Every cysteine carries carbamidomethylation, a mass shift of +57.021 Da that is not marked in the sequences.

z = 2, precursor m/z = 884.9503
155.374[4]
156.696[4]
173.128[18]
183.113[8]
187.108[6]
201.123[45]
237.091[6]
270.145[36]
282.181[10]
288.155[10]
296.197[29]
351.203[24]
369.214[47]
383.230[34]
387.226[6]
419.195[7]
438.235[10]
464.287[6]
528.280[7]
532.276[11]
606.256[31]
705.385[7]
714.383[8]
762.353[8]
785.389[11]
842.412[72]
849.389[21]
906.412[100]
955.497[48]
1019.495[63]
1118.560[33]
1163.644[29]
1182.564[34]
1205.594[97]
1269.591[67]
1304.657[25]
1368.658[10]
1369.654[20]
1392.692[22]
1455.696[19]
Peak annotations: 237.091 -> y2, 606.256 -> y6, 762.353 -> y7, 849.389 -> y8, 906.412 -> y9, 1019.495 -> y10, 1182.564 -> y11, 1269.591 -> y12, 1368.658 -> y13, 1455.696 -> y14, 201.123 -> b2, 1163.644 -> b11, 785.389 -> y8-CH4SO, 842.412 -> y9-CH4SO, 955.497 -> y10-CH4SO, 1118.560 -> y11-CH4SO, 1205.594 -> y12-CH4SO, 1304.657 -> y13-CH4SO, 183.113 -> b2-H2O, 296.197 -> b3-H2O, 383.230 -> b4-H2O, 173.128 -> a2, 187.108 -> internal SV, 270.145 -> internal SLS-H2O, 288.155 -> internal SLS, 387.226 -> internal SLSV
Peptide: ISLSVSYIGSRPASNM(+15.99)A (firm, 99%)
Modifications: oxidation on M16
Molecular formula: C75H125N21O26S
Theoretical neutral mass: 1767.8825 Da
Matched intensity: 82%
Cleavages seen: 11 of 16
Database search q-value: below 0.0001
From protein: Alpha-2-macroglobulin (A2M, Q7SIH1)
Residues: 1400-1416
Protein's organism: Bos taurus

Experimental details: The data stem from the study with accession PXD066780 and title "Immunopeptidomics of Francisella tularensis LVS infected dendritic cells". The study identifies MHC class II peptides from Francisella tularensis presented by mouse bone marrow-derived dendritic cells infected with the LVS strain or its dsbA deletion mutant, with lipopolysaccharide-stimulated uninfected cells as controls. It also compares the proteomes of in vitro cultured LVS and LVS dsbA mutant bacteria by label-free quantitation. These are peptides measured without any protease digest. The peptides were measured on Q Exactive.